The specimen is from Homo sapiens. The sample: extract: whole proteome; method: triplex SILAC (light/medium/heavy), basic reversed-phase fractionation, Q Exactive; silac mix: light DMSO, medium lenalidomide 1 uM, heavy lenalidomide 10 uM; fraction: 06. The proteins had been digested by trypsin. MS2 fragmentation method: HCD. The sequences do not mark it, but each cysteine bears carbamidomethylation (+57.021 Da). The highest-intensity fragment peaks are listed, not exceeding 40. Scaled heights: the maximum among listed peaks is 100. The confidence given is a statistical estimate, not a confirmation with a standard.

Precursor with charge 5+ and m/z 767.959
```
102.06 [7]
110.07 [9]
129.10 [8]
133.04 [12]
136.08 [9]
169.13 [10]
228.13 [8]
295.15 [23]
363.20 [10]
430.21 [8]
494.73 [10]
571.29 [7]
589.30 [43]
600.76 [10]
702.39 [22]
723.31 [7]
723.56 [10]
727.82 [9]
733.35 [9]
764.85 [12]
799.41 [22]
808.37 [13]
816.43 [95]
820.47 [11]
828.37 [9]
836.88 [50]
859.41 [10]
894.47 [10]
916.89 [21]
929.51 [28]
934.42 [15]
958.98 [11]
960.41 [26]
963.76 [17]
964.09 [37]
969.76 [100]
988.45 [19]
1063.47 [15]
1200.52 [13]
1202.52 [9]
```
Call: KMELSLNIPVNHGPQEESCGSSQLHENSGSPETSR
Confidence: fairly high
Molecular formula: C156H251N49O60S2
Theoretical neutral mass: 3834.7537 Da
Matched intensity: 77%
Bonds covered: 15 of 34
Protein: Receptor-interacting serine/threonine-protein kinase 2 (RIPK2, O43353)
Species: Homo sapiens
Precursor neutral mass: 3834.759 Da
Fragment matches: E immonium (102.06) | H immonium (110.07) | C(cam) immonium (133.04) | int. LN (228.13) | b5++ (295.15) | y3+ (363.20) | b5-H2O+ (571.29) | b5+ (589.30) | y11++ (600.76) | b6+ (702.39) | y7+ (733.35) | y14++ (764.85) | b7-NH3+ (799.41) | y15++ (808.37) | b7+ (816.43) | y16-NH3++ (828.37) | y16++ (836.88) | b16++ (894.47) | y17++ (916.89) | b8+ (929.51) | y9+ (934.42) | b17++ (958.98) | y18++ (960.41) | y27+++ (969.76) | y10+ (1063.47) | y11+ (1200.52)